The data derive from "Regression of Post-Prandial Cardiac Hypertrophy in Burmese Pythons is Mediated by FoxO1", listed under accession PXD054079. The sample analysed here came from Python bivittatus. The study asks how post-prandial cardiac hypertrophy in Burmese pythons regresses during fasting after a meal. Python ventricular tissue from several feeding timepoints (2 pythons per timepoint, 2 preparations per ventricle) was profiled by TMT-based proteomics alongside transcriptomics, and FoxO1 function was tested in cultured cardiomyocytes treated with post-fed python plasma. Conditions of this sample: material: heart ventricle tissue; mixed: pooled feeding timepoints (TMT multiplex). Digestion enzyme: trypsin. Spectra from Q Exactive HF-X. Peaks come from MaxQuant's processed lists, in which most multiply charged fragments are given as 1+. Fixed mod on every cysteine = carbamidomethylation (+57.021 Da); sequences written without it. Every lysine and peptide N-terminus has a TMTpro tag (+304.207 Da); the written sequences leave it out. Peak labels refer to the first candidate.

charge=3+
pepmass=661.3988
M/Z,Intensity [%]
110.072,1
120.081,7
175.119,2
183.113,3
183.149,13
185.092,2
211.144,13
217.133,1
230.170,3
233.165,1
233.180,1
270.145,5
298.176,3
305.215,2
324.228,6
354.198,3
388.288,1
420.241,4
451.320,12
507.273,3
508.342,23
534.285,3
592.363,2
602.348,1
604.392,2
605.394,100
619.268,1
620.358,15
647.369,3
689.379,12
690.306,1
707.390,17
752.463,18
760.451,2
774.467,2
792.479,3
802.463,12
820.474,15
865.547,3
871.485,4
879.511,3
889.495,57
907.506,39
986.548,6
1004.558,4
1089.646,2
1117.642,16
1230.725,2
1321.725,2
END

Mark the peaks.
451.320 (y1 +K), 508.342 (y2 +G), 605.394 (y3 +P), 752.463 (y4 +F), 865.547 (y5 +L), 420.241 (b1 +D), 507.273 (b2 +S), 620.358 (b3 +L), 707.390 (b4 +S), 820.474 (b5 +L), 907.506 (b6 +S), 1004.558 (b7 +P), 1117.642 (b8 +L), 1230.725 (b9 +L), 602.348 (b3-H2O), 689.379 (b4-H2O), 802.463 (b5-H2O), 889.495 (b6-H2O), 986.548 (b7-H2O), 592.363 (a3), 792.479 (a5), 879.511 (a6), 1089.646 (a8), 183.149 (int PL-CO), 185.092 (int SP), 211.144 (int PL), 298.176 (int LSP), 324.228 (int PLL), 120.081 (F immonium), 305.215 (whole tag)

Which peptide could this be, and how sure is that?
DSLSLSPLLFPGK
Posterior probability: 99%
Not ruled out: none close

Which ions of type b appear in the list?
b1, b2, b3, b4, b5, b6, b7, b8 and b9.

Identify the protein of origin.
NHL repeat-containing protein 2 (NHLRC2, A0A9F2RAS9), residues 212 to 224.

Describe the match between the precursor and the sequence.
The calculated value is m/z 661.3988, and the resulting error is 0.0 ppm.